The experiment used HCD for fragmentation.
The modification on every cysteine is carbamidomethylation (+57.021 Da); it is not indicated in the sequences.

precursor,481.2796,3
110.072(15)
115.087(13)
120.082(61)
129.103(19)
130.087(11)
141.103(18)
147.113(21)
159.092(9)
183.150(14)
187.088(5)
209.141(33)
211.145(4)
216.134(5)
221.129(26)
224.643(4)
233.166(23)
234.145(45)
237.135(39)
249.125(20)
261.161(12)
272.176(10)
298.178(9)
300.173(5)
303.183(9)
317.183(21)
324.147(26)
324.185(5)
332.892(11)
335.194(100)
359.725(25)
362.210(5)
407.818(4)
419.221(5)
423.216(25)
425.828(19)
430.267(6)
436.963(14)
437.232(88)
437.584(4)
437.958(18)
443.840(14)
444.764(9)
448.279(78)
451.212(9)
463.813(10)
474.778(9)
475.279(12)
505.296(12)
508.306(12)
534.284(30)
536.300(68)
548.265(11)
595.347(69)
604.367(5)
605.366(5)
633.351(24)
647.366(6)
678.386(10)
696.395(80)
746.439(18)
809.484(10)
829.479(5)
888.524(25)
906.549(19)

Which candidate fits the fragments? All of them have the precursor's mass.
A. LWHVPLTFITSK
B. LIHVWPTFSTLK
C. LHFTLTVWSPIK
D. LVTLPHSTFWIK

Answer: A

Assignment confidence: 99%
Ions assigned: immonium H at 110.072; immonium F at 120.082; y(1)-H2O at 129.103; y(1)-NH3 at 130.087; y(1) at 147.113; int. PL-CO at 183.150; int. HV-CO at 209.141; int. PL at 211.145; y(2)-H2O at 216.134; int. TF-CO at 221.129; y(4)²⁺ at 224.643; int. FI-CO at 233.166; y(2) at 234.145; int. HV at 237.135; int. TF at 249.125; int. FI at 261.161; a(2) at 272.176; y(5)²⁺ at 298.178; b(2) at 300.173; b(5)²⁺ at 317.183; int. WH at 324.147; y(3) at 335.194; int. LTF at 362.210; b(3)-H2O at 419.221; int. WHV at 423.216; y(4)-H2O at 430.267; b(3) at 437.232; y(8)-H2O²⁺ at 444.764; y(4) at 448.279; p-H2O³⁺ at 475.279; a(4) at 508.306; b(4) at 536.300; y(5) at 595.347; b(5) at 633.351; y(6)-H2O at 678.386; y(6) at 696.395; b(6) at 746.439; y(7) at 809.484; b(7)-H2O at 829.479; y(8)-H2O at 888.524